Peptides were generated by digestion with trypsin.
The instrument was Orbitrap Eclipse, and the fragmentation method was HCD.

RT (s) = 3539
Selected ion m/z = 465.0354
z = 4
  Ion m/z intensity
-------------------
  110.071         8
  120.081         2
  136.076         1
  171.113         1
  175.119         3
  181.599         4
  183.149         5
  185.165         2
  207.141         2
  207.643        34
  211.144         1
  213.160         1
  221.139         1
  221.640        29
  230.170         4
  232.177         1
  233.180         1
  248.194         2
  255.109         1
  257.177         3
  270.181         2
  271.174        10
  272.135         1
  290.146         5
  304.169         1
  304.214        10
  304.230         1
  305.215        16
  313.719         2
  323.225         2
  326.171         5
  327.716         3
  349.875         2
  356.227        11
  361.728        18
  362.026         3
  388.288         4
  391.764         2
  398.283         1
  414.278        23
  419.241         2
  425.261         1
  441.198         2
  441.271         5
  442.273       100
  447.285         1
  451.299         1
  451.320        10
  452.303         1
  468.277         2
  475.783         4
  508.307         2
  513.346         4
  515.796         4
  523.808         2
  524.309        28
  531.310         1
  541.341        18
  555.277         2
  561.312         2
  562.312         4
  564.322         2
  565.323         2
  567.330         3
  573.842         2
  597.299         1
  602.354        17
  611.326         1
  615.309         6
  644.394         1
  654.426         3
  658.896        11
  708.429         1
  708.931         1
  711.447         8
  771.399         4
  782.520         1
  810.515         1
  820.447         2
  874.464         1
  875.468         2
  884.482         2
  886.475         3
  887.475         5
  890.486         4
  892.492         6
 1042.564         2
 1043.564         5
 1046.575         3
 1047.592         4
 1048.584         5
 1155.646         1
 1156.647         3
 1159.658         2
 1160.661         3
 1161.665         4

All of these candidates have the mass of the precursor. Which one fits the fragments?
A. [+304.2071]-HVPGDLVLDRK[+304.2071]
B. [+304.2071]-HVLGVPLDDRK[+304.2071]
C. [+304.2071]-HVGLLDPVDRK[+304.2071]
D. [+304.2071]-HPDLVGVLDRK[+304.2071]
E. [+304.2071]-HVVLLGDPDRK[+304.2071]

B fits best.

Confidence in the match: 99%
Peak identities: 110.071 imm H, 171.113 internal LG, 183.149 internal PL-28, 185.165 internal VL-28, 211.144 internal PL, 213.160 internal VL, 221.640 b1^2+, 270.181 internal VLG, 271.174 b2^2+, 272.135 internal DR, 304.214 y2^2+, 305.215 intact tag, 326.171 internal PLD, 327.716 b3^2+, 349.875 y6^3+, 356.227 b4^2+, 361.728 y3^2+, 414.278 a1, 419.241 y4^2+, 441.198 internal PLDD, 442.273 b1, 451.320 y1, 475.783 y5^2+, 513.346 a2, 515.796 y6-17^2+, 524.309 y6^2+, 541.341 b2, 573.842 y7^2+, 597.299 internal PLDDR, 602.354 y8^2+, 654.426 b3, 658.896 y9^2+, 708.429 y10^2+, 708.931 y10^2+ isotope, 711.447 b4, 782.520 a5, 810.515 b5, 820.447 y4-17